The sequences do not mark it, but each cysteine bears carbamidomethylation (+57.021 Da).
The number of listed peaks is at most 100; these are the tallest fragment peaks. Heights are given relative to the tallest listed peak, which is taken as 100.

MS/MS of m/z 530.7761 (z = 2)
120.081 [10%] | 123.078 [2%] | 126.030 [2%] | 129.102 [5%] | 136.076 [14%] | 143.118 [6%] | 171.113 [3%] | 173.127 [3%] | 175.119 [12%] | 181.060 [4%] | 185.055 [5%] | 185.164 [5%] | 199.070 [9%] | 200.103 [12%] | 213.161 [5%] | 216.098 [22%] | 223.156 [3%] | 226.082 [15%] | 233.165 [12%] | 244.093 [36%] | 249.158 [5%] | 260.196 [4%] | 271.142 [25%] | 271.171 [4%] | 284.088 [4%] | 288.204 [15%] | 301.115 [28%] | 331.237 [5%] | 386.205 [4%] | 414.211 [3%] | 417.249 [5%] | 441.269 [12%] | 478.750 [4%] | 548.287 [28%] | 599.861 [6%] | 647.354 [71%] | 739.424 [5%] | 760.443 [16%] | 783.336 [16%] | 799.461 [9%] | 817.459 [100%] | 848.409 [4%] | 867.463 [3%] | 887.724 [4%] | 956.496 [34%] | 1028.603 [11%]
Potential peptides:
1. NEGIVMEIR, 0.99
Mods: none
Chemical formula: C44H77N13O15S
Calculated mass: 1059.5383 Da
Explained intensity: 61%
Backbone bonds with an ion: 7 of 8
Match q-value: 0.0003
From protein: 1-phosphatidylinositol 4-kinase (LOC113493356, A0A7E5VFN8)
Location: 1595-1603
Measured neutral mass: 1059.538 Da
Peak assignments: 817.46 is y7, 647.35 is y5, 244.09 is b2, 548.29 is y4, 301.12 is b3, 216.10 is a2, 760.44 is y6, 288.20 is y2, 226.08 is b2-H2O, 175.12 is y1, 143.12 is int(GI-CO), 417.25 is y3, 213.16 is int(IV), 185.16 is int(IV-CO), 284.09 is b3-NH3, 171.11 is int(GI)

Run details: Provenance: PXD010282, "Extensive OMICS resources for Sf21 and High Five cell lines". Species in the dataset: Spodoptera frugiperda and Trichoplusia ni. Conditions of this sample: strain: High Five; material: cells; extract: tryptic peptides, high pH reversed-phase prefractionated; method: MaxQuant Andromeda peak list, HCD FTMS. Proteolysis: trypsin. The software merged each recognised isotope cluster into one peak at charge 1.